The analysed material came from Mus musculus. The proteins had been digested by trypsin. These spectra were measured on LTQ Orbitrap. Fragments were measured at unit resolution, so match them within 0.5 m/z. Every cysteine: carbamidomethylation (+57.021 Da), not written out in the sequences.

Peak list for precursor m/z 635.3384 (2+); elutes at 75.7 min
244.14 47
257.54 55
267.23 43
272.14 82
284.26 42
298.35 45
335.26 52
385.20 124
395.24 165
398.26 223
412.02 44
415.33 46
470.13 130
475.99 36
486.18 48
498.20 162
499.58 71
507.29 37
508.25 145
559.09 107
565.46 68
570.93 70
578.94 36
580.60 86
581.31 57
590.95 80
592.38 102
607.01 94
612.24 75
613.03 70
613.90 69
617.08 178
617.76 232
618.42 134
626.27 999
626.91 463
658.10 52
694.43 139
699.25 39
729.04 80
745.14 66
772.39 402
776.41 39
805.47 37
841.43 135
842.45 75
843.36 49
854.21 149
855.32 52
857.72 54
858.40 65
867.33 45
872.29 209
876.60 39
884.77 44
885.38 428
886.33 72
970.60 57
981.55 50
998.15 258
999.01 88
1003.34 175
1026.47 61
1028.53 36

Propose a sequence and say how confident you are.
DGVILCTLMNK[Label:13C(6)] [99%]

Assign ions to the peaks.
- 267.23: y2
- 398.26: y3
- 612.24: y5
- 772.39: y6
- 885.38: y7
- 272.14: b3
- 385.20: b4
- 498.20: b5
- 872.29: b8
- 1003.34: b9
- 867.33: y7-H2O
- 981.55: y8-NH3
- 244.14: a3
- 626.27: parent-H2O^2+
- 886.33: y7 M+1

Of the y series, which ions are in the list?
y2, y3, y5, y6 and y7.

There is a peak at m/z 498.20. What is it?
m/z 498.20 is due to b5, that is, the first 5 residues (DGVIL), charge 1+.